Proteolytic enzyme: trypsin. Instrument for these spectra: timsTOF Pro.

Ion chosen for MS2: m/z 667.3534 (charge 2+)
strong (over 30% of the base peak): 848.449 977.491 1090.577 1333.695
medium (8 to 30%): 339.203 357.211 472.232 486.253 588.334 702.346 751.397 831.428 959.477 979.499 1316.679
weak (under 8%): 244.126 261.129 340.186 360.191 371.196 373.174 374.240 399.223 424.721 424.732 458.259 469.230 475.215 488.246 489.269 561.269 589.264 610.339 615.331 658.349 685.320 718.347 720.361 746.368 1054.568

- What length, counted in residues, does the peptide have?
  11 residues in total.

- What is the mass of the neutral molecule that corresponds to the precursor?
  (m/z − 1.00728) × 2 = 1332.692 Da.

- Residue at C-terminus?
  It is lysine (K).

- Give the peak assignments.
  * 374.240 = y3 +NLK
* 489.269 = y4 +D
* 588.334 = y5 +V
* 751.397 = y6 +Y
* 848.449 = y7 +P
* 424.732 = y7++
* 977.491 = y8 +E
* 1090.577 = y9 +L
* 244.126 = b2 +DK
* 357.211 = b3 +L
* 486.253 = b4 +E
* 746.368 = b6 +PY
* 472.232 = y4-NH3
* 831.428 = y7-NH3
* 959.477 = y8-H2O
* 339.203 = b3-H2O
* 340.186 = b3-NH3
* 469.230 = b4-NH3
* 458.259 = a4
* 658.349 = p-H2O++
* 1333.695 = p
* 360.191 = internal-PYV
* 475.215 = internal-PYVD
* 589.264 = internal-PYVDN
* 702.346 = internal-PYVDNL

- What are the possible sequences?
  1. DKLEPYVDNLK - 99%